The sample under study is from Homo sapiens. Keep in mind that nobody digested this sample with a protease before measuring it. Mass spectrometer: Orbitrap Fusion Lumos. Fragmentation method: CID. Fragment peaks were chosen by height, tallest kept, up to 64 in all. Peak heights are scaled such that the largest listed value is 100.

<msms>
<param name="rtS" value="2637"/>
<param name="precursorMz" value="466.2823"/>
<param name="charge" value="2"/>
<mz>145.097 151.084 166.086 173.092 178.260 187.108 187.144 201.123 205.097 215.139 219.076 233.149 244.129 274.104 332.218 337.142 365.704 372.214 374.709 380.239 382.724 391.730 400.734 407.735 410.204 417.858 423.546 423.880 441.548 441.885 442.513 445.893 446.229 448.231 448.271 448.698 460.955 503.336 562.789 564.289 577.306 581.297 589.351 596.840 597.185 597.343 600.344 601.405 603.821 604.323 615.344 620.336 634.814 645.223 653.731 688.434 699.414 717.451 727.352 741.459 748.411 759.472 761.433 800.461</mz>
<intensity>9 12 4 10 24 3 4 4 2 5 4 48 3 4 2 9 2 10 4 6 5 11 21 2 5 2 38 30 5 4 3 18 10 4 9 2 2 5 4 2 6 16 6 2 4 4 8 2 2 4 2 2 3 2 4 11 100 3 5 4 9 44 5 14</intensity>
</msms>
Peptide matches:
- TAASRLVTL (prob. 0.99)
Mods: none
Calculated mass: 930.5498 Da
Precursor mass error: +0.2 ppm
Intensity explained: 49%
From protein: Sickle tail protein homolog (KIAA1217, Q5T5P2)
Position in protein: 740-748
Protein's organism: Homo sapiens
Neutral mass: 930.550 Da
Order not shown by the fragments: T1-A2, R5-L6
Assigned peaks: 699.414 [b7]; 233.149 [y2]; 759.472 [y7]; 400.734 [b8++]; 800.461 [b8]; 391.730 [b8-H2O++]; 688.434 [y6]; 173.092 [b2]; 145.097 [a2]; 600.344 [b6]; 380.239 [y7++]; 215.139 [y2-H2O]; 741.459 [y7-H2O]; 201.123 [int(VT)]; 244.129 [b3]; 601.405 [y5]; 332.218 [y3]